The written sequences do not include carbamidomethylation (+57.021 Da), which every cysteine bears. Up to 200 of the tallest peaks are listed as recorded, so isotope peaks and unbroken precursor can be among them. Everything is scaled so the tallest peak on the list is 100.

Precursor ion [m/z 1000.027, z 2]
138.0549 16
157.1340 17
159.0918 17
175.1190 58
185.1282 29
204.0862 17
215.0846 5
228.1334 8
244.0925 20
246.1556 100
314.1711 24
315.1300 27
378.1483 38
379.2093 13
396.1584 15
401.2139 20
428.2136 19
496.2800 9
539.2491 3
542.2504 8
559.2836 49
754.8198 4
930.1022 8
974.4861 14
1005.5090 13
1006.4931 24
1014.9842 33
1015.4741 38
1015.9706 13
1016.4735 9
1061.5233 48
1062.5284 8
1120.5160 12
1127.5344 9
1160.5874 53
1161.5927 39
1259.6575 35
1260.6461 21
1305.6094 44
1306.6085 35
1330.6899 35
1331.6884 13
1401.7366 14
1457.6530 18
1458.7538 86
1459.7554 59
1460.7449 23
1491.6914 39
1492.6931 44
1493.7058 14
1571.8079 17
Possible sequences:
- IAENIGAAVVSTNSLPTDAR | 99%
Chemical formula: C84H143N25O31; Calculated monoisotopic mass: 1998.0382 Da; Explained intensity: 57%; Bond coverage: 13 of 19; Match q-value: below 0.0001; Precursor neutral mass: 1998.039 Da
What each peak is:
157.1340  a2
175.1190  y1
185.1282  b2
228.1334  int(NI)
244.0925  int(EN)
246.1556  y2
314.1711  b3
315.1300  int(AEN)
428.2136  b4
559.2836  y5
974.4861  y9
1061.5233  y10
1062.5284  y10 isotope
1160.5874  y11
1161.5927  y11 isotope
1259.6575  y12
1330.6899  y13
1331.6884  y13 isotope
1401.7366  y14
1458.7538  y15
1459.7554  y15 isotope

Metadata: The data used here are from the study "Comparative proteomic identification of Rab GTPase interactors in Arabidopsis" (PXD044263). Species sampled: Arabidopsis thaliana. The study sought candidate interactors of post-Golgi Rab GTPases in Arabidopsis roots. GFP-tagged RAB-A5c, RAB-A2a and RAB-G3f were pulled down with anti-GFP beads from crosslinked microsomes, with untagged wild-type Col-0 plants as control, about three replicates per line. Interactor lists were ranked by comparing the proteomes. Sample details: strain: Col-0; material: roots; treatment: naphthyl acetic acid; dose: 5 µM; time: 3 days after treatment (17 days growth); medium: 0.3x Murashige and Skoog, 1% sucrose, liquid; extract: anti-GFP co-immunoprecipitation of crosslinked microsomes. The peptides come from proteins digested with trypsin. The instrument in this experiment was Q Exactive.